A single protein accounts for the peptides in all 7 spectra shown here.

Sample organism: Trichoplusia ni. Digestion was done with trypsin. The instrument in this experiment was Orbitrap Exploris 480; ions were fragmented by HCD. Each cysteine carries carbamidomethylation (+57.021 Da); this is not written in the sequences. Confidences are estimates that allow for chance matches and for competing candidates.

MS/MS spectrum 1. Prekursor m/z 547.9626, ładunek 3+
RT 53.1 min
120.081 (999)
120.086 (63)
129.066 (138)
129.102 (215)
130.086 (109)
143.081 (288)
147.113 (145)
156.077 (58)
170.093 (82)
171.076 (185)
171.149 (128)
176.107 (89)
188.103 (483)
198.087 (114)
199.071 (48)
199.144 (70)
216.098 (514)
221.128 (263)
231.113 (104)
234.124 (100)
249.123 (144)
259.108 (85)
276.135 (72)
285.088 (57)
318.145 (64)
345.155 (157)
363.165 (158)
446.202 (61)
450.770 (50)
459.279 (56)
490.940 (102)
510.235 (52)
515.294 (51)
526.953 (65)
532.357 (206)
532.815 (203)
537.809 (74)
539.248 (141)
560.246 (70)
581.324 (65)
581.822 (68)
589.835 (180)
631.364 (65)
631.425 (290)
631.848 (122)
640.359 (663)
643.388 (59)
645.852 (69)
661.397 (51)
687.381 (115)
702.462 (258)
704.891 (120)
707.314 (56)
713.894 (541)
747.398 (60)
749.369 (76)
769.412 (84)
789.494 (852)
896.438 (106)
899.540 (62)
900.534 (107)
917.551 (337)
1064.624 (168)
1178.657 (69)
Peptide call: NTFTNFQSAVTRKK, high
Interpreted peaks: {"120.081": "Imm-F", "789.494": "y7", "640.359": "y11²⁺", "713.894": "y12²⁺", "216.098": "b2", "188.103": "a2", "917.551": "y8", "631.425": "y5", "221.128": "internal TF-CO", "702.462": "y6", "129.102": "y1-H2O", "532.357": "y4", "532.815": "y9²⁺", "589.835": "y10²⁺", "1064.624": "y9", "363.165": "b3", "345.155": "b3-H2O", "147.113": "y1", "249.123": "internal TF", "631.848": "y11-NH3²⁺", "704.891": "y12-H2O²⁺", "198.087": "b2-H2O", "130.086": "y1-NH3", "900.534": "y8-NH3", "231.113": "internal TF-H2O", "276.135": "internal FQ", "560.246": "b5-H2O", "1178.657": "y10", "581.822": "y10-NH3²⁺ M+1", "581.324": "y10-NH3²⁺", "899.540": "y8-H2O", "446.202": "b4-H2O", "707.314": "b6-H2O", "459.279": "y8²⁺", "510.235": "internal FTNF", "450.770": "y8-NH3²⁺", "199.071": "b2-NH3"}

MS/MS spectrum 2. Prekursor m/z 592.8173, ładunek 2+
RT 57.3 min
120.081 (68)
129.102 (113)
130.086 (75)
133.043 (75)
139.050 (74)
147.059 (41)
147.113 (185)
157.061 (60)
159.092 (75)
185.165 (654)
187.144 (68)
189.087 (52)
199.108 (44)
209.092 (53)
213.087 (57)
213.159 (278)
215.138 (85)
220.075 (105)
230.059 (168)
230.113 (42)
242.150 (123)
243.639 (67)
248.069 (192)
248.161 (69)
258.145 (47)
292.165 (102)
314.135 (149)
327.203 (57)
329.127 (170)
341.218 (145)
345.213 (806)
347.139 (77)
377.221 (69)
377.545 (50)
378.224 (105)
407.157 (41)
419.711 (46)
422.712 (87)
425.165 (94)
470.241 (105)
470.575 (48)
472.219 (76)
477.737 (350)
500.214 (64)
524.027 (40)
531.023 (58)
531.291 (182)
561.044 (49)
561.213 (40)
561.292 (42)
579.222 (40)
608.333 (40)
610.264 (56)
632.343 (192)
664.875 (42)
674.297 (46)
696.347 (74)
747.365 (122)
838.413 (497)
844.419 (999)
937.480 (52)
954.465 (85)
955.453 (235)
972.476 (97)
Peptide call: VLQPDTWPTK, high
Interpreted peaks: {"844.419": "y7", "345.213": "y3", "185.165": "a2", "477.737": "y8-H2O²⁺", "213.159": "b2", "955.453": "y8-NH3", "632.343": "y5", "147.113": "y1", "531.291": "y4", "314.135": "internal PDT", "341.218": "b3", "242.150": "internal LQ", "747.365": "y6", "129.102": "y1-H2O", "972.476": "y8", "422.712": "y7²⁺", "954.465": "y8-H2O", "130.086": "y1-NH3", "159.092": "Imm-W", "248.161": "y2", "500.214": "internal PDTW", "327.203": "y3-H2O", "213.087": "internal PD", "937.480": "b8", "199.108": "internal PT"}

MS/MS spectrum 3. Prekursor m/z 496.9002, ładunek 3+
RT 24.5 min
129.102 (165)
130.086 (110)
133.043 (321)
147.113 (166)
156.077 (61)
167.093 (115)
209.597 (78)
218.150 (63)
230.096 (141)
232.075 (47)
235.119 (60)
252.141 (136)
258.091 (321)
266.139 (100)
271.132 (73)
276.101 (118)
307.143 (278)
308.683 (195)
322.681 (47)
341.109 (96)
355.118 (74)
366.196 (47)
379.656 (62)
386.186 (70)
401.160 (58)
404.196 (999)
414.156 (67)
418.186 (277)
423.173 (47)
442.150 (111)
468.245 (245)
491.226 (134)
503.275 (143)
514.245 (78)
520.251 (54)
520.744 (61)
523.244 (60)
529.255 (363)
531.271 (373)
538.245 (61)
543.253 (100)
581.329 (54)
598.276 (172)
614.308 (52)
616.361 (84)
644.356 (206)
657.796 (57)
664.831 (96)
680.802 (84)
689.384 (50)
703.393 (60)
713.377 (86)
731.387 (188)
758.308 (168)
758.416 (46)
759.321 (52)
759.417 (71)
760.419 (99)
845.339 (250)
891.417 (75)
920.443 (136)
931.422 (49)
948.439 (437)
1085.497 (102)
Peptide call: CTRILSCGHPCK, high
Interpreted peaks: {"404.196": "y3", "948.439": "b8", "531.271": "b4", "133.043": "a1", "258.091": "internal PC", "307.143": "y2", "418.186": "b3", "845.339": "y7", "644.356": "b5", "731.387": "b6", "598.276": "y5", "758.308": "y6", "147.113": "y1", "129.102": "y1-H2O", "503.275": "a4", "230.096": "internal PC-CO", "920.443": "a8", "491.226": "precursor-NH3³⁺", "442.150": "internal SCGH", "130.086": "y1-NH3", "1085.497": "b9", "543.253": "b9²⁺", "266.139": "b4²⁺", "664.831": "y11²⁺", "713.377": "b6-H2O", "616.361": "a5", "209.597": "b3²⁺", "514.245": "b4-NH3", "891.417": "b7", "355.118": "internal CGH", "271.132": "y4²⁺", "386.186": "y3-H2O", "379.656": "y6²⁺", "703.393": "a6", "235.119": "internal HP", "523.244": "y4-H2O", "401.160": "b3-NH3", "614.308": "y10²⁺", "322.681": "b5²⁺", "366.196": "b6²⁺", "423.173": "y7²⁺"}

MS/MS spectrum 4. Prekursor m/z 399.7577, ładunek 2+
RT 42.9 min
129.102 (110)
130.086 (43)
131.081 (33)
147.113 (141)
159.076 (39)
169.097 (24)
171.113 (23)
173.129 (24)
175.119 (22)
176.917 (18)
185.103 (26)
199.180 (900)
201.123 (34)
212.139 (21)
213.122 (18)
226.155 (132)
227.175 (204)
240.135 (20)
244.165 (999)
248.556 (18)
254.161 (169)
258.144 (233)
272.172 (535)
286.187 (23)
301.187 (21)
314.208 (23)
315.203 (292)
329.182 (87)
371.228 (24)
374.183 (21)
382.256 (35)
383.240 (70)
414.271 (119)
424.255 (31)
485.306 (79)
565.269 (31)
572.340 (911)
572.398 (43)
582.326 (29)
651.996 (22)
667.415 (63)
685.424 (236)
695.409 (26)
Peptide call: LLSAVAPK, high
Interpreted peaks: {"244.165": "y2", "572.340": "y6", "199.180": "a2", "315.203": "y3", "685.424": "y7", "258.144": "internal SAV", "227.175": "b2", "147.113": "y1", "226.155": "y2-H2O", "414.271": "y4", "129.102": "y1-H2O", "329.182": "internal SAVA", "485.306": "y5", "667.415": "y7-H2O", "130.086": "y1-NH3", "159.076": "internal SA", "201.123": "internal LS", "131.081": "internal SA-CO", "371.228": "internal LSAV", "173.129": "internal LS-CO", "169.097": "internal AP", "171.113": "internal AV", "314.208": "b3", "240.135": "internal SAV-H2O"}

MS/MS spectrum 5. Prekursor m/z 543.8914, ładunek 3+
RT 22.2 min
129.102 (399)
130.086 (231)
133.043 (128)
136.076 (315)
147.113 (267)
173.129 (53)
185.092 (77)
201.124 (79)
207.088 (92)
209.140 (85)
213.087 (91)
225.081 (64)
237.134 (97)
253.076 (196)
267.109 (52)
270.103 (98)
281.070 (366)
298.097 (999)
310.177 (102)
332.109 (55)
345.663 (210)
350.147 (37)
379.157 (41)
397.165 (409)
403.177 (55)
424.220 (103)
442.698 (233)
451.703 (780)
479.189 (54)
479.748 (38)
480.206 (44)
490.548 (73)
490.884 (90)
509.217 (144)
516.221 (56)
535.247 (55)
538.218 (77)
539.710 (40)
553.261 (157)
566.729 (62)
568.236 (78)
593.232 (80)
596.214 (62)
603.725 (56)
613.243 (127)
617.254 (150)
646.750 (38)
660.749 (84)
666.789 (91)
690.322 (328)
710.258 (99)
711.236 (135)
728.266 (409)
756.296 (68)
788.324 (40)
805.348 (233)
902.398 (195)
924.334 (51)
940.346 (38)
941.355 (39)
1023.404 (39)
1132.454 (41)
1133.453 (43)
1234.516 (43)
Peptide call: CHVTDDPDHENYK, high
Interpreted peaks: {"298.097": "b2", "451.703": "y7²⁺", "728.266": "b6", "397.165": "b3", "129.102": "y1-H2O", "690.322": "y5", "136.076": "Imm-Y", "147.113": "y1", "805.348": "y6", "442.698": "y7-H2O²⁺", "130.086": "y1-NH3", "345.663": "y5²⁺", "902.398": "y7", "553.261": "y4", "617.254": "y10²⁺", "509.217": "y8²⁺", "133.043": "a1", "613.243": "b5", "424.220": "y3", "310.177": "y2", "710.258": "b6-H2O", "270.103": "a2", "237.134": "internal HV", "666.789": "y11²⁺", "213.087": "internal DP", "490.884": "y12³⁺ M+1", "209.140": "internal HV-CO", "660.749": "b11²⁺", "593.232": "internal PDHEN", "201.124": "internal VT", "538.218": "precursor-NH3³⁺", "185.092": "internal DP-CO", "490.548": "y12³⁺", "756.296": "internal PDHENY", "566.729": "y9²⁺", "603.725": "b10²⁺", "535.247": "y4-H2O", "403.177": "y6²⁺", "332.109": "internal TDD", "479.189": "internal PDHE", "173.129": "internal VT-CO", "267.109": "internal HE", "480.206": "b4-H2O", "1133.453": "y9 M+1", "1132.454": "y9", "379.157": "b3-H2O", "788.324": "y6-NH3", "941.355": "b8 M+1", "940.346": "b8", "350.147": "internal PDH"}

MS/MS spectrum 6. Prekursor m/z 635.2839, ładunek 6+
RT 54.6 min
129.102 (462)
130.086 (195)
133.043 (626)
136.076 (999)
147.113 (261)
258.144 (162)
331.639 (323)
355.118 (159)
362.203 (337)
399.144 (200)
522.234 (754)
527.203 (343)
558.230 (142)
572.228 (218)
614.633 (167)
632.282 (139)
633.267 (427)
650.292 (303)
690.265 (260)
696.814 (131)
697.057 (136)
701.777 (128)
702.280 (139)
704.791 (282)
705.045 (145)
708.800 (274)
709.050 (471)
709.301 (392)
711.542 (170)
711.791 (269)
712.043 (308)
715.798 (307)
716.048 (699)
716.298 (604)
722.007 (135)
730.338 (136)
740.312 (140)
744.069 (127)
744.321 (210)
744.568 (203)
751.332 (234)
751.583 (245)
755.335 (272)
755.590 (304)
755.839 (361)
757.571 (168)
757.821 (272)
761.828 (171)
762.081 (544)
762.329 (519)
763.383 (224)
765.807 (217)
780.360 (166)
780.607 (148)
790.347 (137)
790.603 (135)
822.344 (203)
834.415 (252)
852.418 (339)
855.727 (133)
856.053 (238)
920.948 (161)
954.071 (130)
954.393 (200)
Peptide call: CTHQYVCGHVCQLYCHGYDRQHLALQCSQK, high
Interpreted peaks: {"136.076": "Imm-Y", "522.234": "y4", "133.043": "a1", "129.102": "y1-H2O", "633.267": "y5-NH3", "527.203": "b4", "852.418": "y14²⁺", "362.203": "y3", "650.292": "y5", "147.113": "y1", "690.265": "b5", "834.415": "y7", "763.383": "y6", "572.228": "b9²⁺", "765.807": "b12²⁺", "822.344": "b13²⁺", "399.144": "b3", "130.086": "y1-NH3", "258.144": "y2-NH3", "920.948": "y15²⁺", "355.118": "internal CGH", "702.280": "b11²⁺ M+1", "632.282": "precursor-H2O⁶⁺", "855.727": "y20³⁺", "954.071": "b22³⁺", "701.777": "b11²⁺"}

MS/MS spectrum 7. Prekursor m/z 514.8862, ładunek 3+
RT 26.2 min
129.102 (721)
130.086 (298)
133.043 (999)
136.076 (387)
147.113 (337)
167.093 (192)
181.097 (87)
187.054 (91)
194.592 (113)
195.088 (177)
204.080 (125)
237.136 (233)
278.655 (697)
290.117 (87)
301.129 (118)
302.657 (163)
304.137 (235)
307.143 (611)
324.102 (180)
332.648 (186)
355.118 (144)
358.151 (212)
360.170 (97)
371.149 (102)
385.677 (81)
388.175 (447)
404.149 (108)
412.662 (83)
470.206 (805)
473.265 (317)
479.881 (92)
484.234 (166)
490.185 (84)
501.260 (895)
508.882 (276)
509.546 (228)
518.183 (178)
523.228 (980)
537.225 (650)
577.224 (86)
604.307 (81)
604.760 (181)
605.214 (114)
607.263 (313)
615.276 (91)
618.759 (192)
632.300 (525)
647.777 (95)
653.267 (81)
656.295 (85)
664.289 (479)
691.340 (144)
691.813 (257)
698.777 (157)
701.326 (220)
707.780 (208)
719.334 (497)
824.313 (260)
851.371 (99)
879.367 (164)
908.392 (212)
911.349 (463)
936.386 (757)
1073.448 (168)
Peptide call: CARIMSCGHYCK, high
Interpreted peaks: {"133.043": "a1", "501.260": "b4", "470.206": "y3", "936.386": "b8", "129.102": "y1-H2O", "537.225": "b9²⁺", "307.143": "y2", "632.300": "b5", "719.334": "b6", "664.289": "y5", "911.349": "y7", "388.175": "b3", "136.076": "Imm-Y", "147.113": "y1", "473.265": "a4", "607.263": "y4", "130.086": "y1-NH3", "508.882": "precursor-H2O³⁺", "824.313": "y6", "691.813": "y11²⁺", "304.137": "y4²⁺", "701.326": "b6-H2O", "358.151": "internal GHY", "908.392": "a8", "167.093": "internal GH-CO", "618.759": "b10²⁺", "332.648": "y5²⁺", "324.102": "internal YC", "518.183": "internal CGHY", "195.088": "internal GH", "1073.448": "b9", "484.234": "b4-NH3", "879.367": "b7", "698.777": "b11²⁺", "691.340": "a6", "355.118": "internal CGH", "204.080": "a2", "301.129": "internal HY", "194.592": "b3²⁺", "404.149": "y6-NH3²⁺", "371.149": "b3-NH3", "851.371": "a7", "360.170": "b6²⁺", "647.777": "y10-NH3²⁺", "615.276": "b5-NH3", "290.117": "y2-NH3", "656.295": "y10²⁺", "412.662": "y6²⁺", "604.307": "a5"}

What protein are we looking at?
NFX1-type zinc finger-containing protein 1-like (LOC113498514, A0A7E5W1E6).